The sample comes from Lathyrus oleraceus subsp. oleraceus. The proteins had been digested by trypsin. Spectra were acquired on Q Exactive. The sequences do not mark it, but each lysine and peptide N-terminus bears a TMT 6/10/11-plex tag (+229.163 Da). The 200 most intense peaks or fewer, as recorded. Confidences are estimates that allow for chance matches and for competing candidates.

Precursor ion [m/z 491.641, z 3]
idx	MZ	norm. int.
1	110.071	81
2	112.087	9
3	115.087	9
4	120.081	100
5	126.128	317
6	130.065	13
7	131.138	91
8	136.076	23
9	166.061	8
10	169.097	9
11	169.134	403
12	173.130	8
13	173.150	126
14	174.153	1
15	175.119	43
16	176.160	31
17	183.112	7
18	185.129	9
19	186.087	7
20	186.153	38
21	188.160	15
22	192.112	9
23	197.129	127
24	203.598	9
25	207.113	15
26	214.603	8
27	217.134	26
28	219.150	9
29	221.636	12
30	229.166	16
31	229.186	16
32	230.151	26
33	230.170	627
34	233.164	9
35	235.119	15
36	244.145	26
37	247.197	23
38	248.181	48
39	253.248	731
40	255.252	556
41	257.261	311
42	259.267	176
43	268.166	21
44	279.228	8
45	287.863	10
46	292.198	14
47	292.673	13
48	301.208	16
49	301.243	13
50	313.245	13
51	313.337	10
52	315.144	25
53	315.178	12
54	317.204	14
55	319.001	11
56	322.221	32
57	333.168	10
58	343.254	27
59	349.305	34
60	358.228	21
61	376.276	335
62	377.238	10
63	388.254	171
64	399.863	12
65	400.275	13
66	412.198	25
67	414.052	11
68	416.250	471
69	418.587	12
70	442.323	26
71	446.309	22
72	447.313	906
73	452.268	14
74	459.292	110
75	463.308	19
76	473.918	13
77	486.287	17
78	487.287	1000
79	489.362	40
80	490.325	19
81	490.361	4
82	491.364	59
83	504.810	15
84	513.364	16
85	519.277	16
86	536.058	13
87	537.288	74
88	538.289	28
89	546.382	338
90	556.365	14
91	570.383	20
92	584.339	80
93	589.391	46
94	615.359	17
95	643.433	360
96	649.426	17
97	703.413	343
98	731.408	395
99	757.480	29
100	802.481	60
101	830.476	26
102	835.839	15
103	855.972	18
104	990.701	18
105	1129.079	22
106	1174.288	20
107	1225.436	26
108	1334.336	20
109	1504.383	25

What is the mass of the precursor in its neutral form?
The neutral mass is 1471.901 Da, from (m/z − 1.00728) × 3.

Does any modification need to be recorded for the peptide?
No modification to report.

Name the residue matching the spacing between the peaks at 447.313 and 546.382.
Subtraction gives 99.069, which matches the residue mass of valine (V) (99.068).

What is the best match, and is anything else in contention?
1. WAPFVPVAK (prob. 99%)

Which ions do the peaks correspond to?
  120.081 F immonium
  126.128 reporter ion
  131.138 reporter ion
  169.097 int. AP
  169.134 int. VP-CO
  197.129 int. VP
  230.170 intact tag
  268.166 int. PVA
  322.221 y4²⁺
  376.276 y1
  388.254 a1
  416.250 b1
  447.313 y2
  459.292 a2
  487.287 b2
  546.382 y3
  584.339 b3
  643.433 y4
  703.413 a4
  731.408 b4
  802.481 a5
  830.476 b5

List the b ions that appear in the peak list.
b1, b2, b3, b4 and b5.

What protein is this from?
Pyruvate carboxyltransferase domain-containing protein (KIW84_032825, A0A9D5B2D8, Pisum sativum), residues 395 to 403 (shared; other genes: 7).

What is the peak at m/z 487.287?
Peak m/z 487.287 -> b2: the first 2 residues (WA), charge 1+.

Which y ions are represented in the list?
y1, y2, y3 and y4.